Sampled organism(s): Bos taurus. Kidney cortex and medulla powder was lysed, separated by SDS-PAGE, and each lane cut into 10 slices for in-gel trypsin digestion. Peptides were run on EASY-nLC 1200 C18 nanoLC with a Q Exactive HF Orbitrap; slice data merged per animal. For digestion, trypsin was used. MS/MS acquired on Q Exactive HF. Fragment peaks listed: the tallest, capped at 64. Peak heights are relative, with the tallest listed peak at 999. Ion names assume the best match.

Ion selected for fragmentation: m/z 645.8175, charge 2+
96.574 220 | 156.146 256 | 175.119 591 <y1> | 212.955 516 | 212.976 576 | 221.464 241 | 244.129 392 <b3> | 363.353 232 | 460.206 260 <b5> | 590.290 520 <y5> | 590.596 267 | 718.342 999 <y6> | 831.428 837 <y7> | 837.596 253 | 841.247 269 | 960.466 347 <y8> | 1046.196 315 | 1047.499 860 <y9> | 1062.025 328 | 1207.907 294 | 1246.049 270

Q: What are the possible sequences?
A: SGVSEIQQTADR (very high, 99%)

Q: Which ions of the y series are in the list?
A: y1, y5, y6, y7, y8 and y9.

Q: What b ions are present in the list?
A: b3 and b5.

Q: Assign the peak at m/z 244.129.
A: The peak at m/z 244.129 is b3: the first 3 residues (SGV), charge 1+.